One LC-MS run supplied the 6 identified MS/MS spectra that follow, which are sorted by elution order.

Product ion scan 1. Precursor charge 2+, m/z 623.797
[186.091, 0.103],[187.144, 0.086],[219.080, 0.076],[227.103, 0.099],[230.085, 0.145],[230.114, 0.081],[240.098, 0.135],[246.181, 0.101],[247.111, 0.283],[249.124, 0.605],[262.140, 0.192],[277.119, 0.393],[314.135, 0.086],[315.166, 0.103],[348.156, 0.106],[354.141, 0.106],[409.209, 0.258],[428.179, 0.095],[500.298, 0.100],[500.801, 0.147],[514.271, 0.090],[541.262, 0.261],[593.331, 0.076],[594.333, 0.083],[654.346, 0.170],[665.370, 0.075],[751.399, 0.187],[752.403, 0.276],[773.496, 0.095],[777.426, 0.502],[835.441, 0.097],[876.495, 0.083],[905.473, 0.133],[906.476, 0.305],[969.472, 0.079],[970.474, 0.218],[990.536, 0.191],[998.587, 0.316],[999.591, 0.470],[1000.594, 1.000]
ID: FEAM(+15.99)SAALFDK as its M+1 isotope
Estimated probability: 99%
Lower-ranked matches: nothing close
Explained intensity: 37%
Peak assignments:
int(SAA)	230.114
a(2)	249.124
y(2)	262.140
b(2)	277.119
b(3)	348.156
y(3)	409.209
y(5)	593.331
y(5) 13C	594.333
y(7)	751.399
y(7) 13C	752.403
y(9)-CH4SO	905.473
y(9)-CH4SO 13C	906.476
y(9)	969.472
y(9) 13C	970.474

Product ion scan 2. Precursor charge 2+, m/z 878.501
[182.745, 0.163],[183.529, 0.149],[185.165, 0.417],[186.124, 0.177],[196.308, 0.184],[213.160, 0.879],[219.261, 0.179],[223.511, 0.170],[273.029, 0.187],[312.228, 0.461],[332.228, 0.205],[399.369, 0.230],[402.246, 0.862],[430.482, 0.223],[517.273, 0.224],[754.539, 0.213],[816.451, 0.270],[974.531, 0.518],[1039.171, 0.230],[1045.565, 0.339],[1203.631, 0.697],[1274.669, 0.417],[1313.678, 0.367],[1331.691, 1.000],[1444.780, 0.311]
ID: IVVLGAGTAGTIVSN(+0.98)NLR
Estimated probability: 98%
Lower-ranked matches: nothing close
Explained intensity: 75%
Peak assignments:
a(2)	185.165
b(2)	213.160
b(3)	312.228
y(3)	402.246
y(4)	517.273
y(7)	816.451
y(9)	974.531
y(10)	1045.565
y(12)	1203.631
y(13)	1274.669
y(14)-H2O	1313.678
y(14)	1331.691
y(15)	1444.780

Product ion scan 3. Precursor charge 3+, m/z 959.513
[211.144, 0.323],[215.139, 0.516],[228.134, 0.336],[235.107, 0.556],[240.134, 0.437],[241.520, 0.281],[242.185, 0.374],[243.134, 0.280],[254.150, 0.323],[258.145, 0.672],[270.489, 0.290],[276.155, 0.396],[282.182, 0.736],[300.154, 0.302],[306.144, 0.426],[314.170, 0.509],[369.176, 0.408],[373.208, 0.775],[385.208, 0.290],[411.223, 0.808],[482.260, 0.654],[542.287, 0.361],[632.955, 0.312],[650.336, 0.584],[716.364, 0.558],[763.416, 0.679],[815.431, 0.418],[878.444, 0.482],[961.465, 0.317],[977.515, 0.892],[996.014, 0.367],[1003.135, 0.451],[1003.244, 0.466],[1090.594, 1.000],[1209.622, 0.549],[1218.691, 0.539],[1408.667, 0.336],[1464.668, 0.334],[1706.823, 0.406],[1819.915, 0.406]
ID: LKPAIEAYAVLDDEEKIVDLSSSIEK as its M+1 isotope
Estimated probability: 90%
Lower-ranked matches: nothing close
Explained intensity: 56%
Peak assignments:
b(2)	242.185
y(2)-H2O	258.145
y(2)	276.155
int(PAI)	282.182
int(AYA)	306.144
int(AIE)	314.170
y(7)-H2O 2+	373.208
int(AIEA)	385.208
int(PAIE)	411.223
int(PAIEA)	482.260
y(6)	650.336
y(7)	763.416
y(8)	878.444
y(9)	977.515
y(10)	1090.594
y(11)	1218.691
y(15)	1706.823
y(16)	1819.915

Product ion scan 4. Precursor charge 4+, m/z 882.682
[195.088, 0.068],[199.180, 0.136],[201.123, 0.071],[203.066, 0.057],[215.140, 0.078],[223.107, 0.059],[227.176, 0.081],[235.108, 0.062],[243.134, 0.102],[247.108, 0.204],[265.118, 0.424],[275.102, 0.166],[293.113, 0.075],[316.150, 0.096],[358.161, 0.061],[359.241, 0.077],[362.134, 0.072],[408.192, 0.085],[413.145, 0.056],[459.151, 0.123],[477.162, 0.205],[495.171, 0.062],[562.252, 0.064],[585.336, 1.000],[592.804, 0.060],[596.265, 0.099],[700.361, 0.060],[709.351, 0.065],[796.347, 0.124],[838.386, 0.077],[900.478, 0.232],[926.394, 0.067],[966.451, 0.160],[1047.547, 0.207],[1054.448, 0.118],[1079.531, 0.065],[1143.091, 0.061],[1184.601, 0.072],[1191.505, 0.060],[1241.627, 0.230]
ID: EYSDIIIEDFTTSDKAATNAVGHFSIDPEALR as its M+2 isotope
Estimated probability: 85%
Lower-ranked matches: nothing close
Explained intensity: 72%
Peak assignments:
int(GH)	195.088
int(II-CO)	199.180
int(SI)	201.123
int(SD)	203.066
int(IE-CO)	215.140
int(II)	227.176
int(FS)	235.108
int(IE)	243.134
a(2)	265.118
b(2)-H2O	275.102
b(2)	293.113
int(SDI)	316.150
int(IED)	358.161
y(3)	359.241
b(3)-H2O	362.134
b(4)-H2O	477.162
b(4)	495.171
y(5)	585.336
y(10) 2+	592.804
y(6)	700.361
y(8)	900.478
y(9)	1047.547
y(10)	1184.601
y(11)	1241.627

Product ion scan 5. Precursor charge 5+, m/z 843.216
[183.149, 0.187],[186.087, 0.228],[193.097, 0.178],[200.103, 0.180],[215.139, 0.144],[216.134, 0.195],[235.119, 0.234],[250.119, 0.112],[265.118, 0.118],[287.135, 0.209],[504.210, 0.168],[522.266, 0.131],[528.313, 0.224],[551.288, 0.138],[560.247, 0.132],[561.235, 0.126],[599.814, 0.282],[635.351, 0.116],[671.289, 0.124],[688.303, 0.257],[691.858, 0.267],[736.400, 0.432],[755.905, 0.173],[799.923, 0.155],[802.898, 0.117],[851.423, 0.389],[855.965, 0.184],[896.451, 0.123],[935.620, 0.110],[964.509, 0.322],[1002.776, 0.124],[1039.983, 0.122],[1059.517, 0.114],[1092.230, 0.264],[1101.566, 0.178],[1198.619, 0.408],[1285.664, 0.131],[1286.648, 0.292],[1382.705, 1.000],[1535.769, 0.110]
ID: QAGYTGQMTPLEEGVRDYVQNYLSKPSPHLDTLAFER as its M+1 isotope
Estimated probability: 85%
Lower-ranked matches: nothing close
Explained intensity: 74%
Peak assignments:
int(GQ)	186.087
b(2)	200.103
int(TL)	215.139
int(SK)	216.134
int(PH)	235.119
int(YT)	265.118
y(2)-NH3	287.135
b(5)-NH3	504.210
y(4)	522.266
y(9) 2+	551.288
b(6)-H2O	560.247
b(6)-NH3	561.235
y(10) 2+	599.814
y(5)	635.351
b(7)-H2O	688.303
y(12) 2+	691.858
y(6)	736.400
y(13) 2+	755.905
y(7)	851.423
y(15) 2+	855.965
y(8)	964.509
b(19)-NH3 2+	1039.983
y(9)	1101.566
y(10)	1198.619
y(11)	1285.664
y(12)	1382.705

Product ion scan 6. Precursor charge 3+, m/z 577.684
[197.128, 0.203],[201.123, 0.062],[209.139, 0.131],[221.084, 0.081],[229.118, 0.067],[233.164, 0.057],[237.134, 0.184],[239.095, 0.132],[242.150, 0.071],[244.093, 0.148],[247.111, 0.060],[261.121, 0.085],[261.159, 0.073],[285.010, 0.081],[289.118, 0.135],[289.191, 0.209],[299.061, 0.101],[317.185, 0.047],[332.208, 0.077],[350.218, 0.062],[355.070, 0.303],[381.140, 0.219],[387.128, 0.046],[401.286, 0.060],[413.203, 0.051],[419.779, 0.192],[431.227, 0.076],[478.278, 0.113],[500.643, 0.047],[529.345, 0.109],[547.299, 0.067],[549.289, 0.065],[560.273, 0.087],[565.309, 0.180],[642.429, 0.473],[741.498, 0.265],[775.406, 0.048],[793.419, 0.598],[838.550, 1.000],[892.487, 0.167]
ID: HVLQSLDVPVIQLLR as its M+1 isotope
Estimated probability: 99%
Lower-ranked matches: nothing close
Explained intensity: 66%
Peak assignments:
int(VP)	197.128
int(SL)	201.123
a(2)	209.139
int(LD)	229.118
b(2)	237.134
int(LQ)	242.150
b(3)-H2O	332.208
b(3)	350.218
y(3)	401.286
y(7) 2+	419.779
b(4)	478.278
y(4)	529.345
b(5)-H2O	547.299
b(5)	565.309
y(5)	642.429
y(6)	741.498
b(7)-H2O	775.406
b(7)	793.419
y(7)	838.550
b(8)	892.487

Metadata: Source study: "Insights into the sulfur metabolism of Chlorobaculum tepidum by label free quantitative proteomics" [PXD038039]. Taxon: Chlorobaculum tepidum TLS. Digested with trypsin. Fragmentation = HCD.